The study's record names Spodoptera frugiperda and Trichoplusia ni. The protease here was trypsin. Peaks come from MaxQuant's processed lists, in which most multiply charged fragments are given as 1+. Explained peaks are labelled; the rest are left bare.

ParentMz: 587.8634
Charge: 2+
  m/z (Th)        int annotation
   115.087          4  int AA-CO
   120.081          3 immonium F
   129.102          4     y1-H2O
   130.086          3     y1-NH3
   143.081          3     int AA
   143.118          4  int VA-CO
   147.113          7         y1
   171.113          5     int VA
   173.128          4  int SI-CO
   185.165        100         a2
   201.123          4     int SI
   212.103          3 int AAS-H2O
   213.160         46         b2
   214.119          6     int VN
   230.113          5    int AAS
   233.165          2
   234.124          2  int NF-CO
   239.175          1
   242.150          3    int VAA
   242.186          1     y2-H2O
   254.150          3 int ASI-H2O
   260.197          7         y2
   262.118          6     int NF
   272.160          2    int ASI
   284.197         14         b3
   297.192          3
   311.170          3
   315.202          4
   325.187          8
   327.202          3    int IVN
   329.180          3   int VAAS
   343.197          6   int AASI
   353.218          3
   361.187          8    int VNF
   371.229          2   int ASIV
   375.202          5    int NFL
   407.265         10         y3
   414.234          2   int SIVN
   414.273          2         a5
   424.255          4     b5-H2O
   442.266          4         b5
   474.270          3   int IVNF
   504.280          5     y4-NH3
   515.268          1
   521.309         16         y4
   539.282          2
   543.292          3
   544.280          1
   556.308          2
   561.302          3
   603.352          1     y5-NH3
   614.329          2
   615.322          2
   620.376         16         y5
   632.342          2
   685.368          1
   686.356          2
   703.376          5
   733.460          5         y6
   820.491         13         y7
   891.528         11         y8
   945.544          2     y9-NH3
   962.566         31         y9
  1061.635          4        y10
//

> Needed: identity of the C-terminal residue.
Lysine (K).

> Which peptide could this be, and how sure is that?
IVAASIVNFLK (99%)

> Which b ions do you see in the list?
b2, b3 and b5.

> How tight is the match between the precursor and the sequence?
The calculated m/z comes out at 587.8633, for an error of +0.1 ppm.